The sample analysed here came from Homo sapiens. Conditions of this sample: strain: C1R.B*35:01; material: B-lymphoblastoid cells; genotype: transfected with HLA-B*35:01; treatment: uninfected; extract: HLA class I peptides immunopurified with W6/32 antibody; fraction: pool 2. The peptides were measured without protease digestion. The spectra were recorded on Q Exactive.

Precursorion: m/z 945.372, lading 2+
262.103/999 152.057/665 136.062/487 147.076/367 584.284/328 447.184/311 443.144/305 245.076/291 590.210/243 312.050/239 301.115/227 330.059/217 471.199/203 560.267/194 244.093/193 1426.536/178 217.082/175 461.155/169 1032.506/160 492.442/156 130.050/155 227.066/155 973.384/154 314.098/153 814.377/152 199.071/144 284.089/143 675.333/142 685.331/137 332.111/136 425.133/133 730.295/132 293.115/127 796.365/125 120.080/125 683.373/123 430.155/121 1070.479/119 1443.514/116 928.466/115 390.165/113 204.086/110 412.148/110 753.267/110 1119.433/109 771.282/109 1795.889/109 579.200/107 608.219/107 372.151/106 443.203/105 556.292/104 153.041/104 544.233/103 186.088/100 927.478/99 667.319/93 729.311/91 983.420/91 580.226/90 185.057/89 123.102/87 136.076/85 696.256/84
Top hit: EDSEFYENDSNLGQDQ (prob. 0.99)
Mods: none; Elemental formula: C77H108N20O36; Monoisotopic mass: 1888.7235 Da; Cleavages seen: 10 of 15; From protein: B-lymphocyte antigen CD19 (CD19, P15391); Position in protein: 416-431; Organism: Homo sapiens; Neutral mass: 1888.729 Da
Fragment ions:
147.08  y1
262.10  y2
390.17  y3
447.18  y4
560.27  y5
245.08  b2
332.11  b3
461.16  b4
608.22  b5
771.28  b6
130.05  y1-NH3
244.09  y2-H2O
372.15  y3-H2O
430.16  y4-NH3
973.38  y9-NH3
227.07  b2-H2O
314.10  b3-H2O
443.14  b4-H2O
590.21  b5-H2O
753.27  b6-H2O
1426.54  b12-NH3
217.08  a2
580.23  a5
186.09  int GQ
293.12  int YE
301.12  int GQD
120.08  immonium F
136.08  immonium Y